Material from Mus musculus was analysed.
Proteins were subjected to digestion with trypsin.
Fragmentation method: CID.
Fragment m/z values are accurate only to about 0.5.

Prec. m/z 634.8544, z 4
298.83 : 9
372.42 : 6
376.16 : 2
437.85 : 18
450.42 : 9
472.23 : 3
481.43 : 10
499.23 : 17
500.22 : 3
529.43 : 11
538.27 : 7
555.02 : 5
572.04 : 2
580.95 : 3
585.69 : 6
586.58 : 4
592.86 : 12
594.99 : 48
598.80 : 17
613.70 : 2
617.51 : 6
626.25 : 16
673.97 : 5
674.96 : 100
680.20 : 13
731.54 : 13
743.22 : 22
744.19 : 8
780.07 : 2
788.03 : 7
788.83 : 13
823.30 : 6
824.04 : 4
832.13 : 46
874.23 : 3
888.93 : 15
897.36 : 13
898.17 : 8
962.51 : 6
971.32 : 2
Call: [+229.1629]-VVAPFMSNIPLLLYPQDHPR
Confidence: 90%
Calculated mass: 2535.3875 Da
Precursor error: +0.4 ppm
Cleavages seen: 8 of 19
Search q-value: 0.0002
Neutral mass: 2535.388 Da
Fragment ions: 298.83 b4++, 437.85 b6++, 450.42 y11+++, 481.43 b3-H2O or b7++, 499.23 b3, 500.22 b3 M+1, 594.99 b9++, 598.80 y15+++, 617.51 y10-H2O++, 626.25 y10++, 674.96 y11++, 680.20 y17+++, 731.54 y12++, 743.22 b5, 744.19 b5 M+1, 788.83 y13++, 832.13 y14++, 888.93 y15-NH3++ or y15-H2O++, 897.36 y15++, 971.32 y16++